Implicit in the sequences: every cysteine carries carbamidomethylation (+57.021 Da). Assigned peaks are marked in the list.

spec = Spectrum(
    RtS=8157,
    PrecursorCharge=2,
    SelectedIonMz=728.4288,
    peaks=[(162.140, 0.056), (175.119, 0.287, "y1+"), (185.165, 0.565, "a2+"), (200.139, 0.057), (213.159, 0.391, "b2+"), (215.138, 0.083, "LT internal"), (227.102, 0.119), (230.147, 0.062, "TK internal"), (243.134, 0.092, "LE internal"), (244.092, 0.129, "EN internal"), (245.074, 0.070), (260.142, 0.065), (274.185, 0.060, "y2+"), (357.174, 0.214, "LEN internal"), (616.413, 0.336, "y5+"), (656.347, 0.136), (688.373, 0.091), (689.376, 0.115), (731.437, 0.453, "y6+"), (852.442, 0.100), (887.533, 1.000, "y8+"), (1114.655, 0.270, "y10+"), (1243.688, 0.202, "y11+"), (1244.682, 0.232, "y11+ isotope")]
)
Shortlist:
1. VLENLGVDLTKVR	99%
PTMs: none
Theoretical neutral mass: 1454.8457 Da
Precursor mass error: -1.8 ppm
Explained intensity: 84%
Bond coverage: 7 of 12
Precursor neutral mass: 1454.843 Da
Residues whose order the peaks leave open: V1-L2, N4-L5, G6-V7, L9-K11

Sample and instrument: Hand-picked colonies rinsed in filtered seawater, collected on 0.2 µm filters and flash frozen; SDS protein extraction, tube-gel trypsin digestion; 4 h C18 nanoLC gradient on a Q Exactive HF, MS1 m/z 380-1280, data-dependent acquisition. Recorded for this sample: organism: Trichodesmium; material: colonies of mixed morphology; setting: open ocean surface, subtropical Atlantic; extract: SDS protein extract, tryptic digest. Proteins were digested with trypsin. Spectrometer: Q Exactive HF.